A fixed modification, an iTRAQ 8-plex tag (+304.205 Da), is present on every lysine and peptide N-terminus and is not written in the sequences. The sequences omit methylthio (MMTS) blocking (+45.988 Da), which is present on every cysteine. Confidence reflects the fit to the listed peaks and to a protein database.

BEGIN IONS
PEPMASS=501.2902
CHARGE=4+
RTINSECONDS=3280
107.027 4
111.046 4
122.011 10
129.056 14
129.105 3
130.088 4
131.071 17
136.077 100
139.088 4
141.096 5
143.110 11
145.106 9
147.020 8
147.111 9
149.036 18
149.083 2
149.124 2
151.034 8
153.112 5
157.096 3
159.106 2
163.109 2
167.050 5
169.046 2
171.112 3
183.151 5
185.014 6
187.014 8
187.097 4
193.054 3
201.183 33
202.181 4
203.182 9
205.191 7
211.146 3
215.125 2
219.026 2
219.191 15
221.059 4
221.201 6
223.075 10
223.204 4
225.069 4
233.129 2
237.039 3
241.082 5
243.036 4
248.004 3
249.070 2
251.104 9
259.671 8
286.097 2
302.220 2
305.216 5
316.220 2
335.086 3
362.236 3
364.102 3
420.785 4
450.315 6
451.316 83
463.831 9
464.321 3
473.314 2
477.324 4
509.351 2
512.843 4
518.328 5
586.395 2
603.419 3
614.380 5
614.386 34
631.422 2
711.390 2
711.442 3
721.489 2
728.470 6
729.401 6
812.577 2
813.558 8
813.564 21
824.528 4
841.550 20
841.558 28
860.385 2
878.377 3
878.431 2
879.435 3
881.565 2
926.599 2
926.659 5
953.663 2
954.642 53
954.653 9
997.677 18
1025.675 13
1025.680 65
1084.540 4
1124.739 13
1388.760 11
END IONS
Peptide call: GRLPLLAVCDYK, almost certain, 99%
Chemical formula: C76[13C]14H152N22[15N]2O22S2 | Theoretical neutral mass: 2001.1365 Da | Precursor error: -2.4 ppm | Share of listed intensity explained: 46% | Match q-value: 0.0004 | Organism: Homo sapiens | Precursor neutral mass: 2001.132 Da
Peak identities: 136.077 immonium Y, 171.112 AV internal, 211.146 LP internal, 249.070 VC internal, 259.671 b2²⁺, 362.236 b1, 451.316 y1, 518.328 b2, 603.419 a3, 614.380 y2, 614.386 b3-NH3, 631.422 b3, 711.390 y3-H2O, 711.442 b4-NH3, 728.470 b4, 729.401 y3, 813.558 a5, 824.528 b5-NH3, 841.558 b5, 860.385 y4-H2O, 954.642 b6, 997.677 a7, 1025.675 b7, 1124.739 b8, 1388.760 b10

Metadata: Sample species: Homo sapiens. Experimental condition: strain: Calu-3; material: cells. Proteolysis was carried out with trypsin. Measurements were performed with TripleTOF 5600 as the instrument.